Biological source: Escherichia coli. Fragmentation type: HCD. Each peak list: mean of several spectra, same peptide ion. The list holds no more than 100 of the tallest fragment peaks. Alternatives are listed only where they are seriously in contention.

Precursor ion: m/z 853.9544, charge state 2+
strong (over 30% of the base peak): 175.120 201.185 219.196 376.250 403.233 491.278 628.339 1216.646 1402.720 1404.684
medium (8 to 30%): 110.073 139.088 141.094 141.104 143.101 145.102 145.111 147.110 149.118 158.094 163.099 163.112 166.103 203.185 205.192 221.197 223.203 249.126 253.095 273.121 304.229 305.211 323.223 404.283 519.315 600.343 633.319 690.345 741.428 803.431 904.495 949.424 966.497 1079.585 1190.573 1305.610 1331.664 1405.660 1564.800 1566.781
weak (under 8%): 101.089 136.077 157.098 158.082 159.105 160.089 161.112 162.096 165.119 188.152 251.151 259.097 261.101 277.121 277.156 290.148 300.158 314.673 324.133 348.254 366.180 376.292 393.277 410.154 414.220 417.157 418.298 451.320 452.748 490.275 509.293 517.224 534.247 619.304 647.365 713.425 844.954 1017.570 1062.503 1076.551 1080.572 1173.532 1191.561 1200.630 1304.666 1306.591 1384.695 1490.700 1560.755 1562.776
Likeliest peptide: [iTRAQ8plex]-ADHIYLATDLDR
Certainty: 99%
PTMs: an iTRAQ 8-plex tag on the N-terminus; Calculated mass: 1705.8942 Da; Taxon: Escherichia coli
Explained peaks: 110.073 [imm. H] | 136.077 [imm. Y] | 158.094 [y1-NH3] | 175.120 [y1] | 251.151 [int HI] | 253.095 [int DH] | 273.121 [y2-NH3] | 277.156 [int IY] | 290.148 [y2] | 305.211 [intact tag] | 348.254 [a1] | 366.180 [int DHI] | 376.250 [b1] | 403.233 [y3] | 414.220 [int HIY] | 491.278 [b2] | 509.293 [b6^2] | 600.343 [a3] | 619.304 [y5] | 628.339 [b3] | 690.345 [y6] | 713.425 [a4] | 741.428 [b4] | 803.431 [y7] | 844.954 [parent-H2O^2] | 904.495 [b5] | 966.497 [y8] | 1017.570 [b6] | 1079.585 [y9] | 1080.572 [y9 iso1] | 1216.646 [y10] | 1304.666 [b9] | 1331.664 [y11]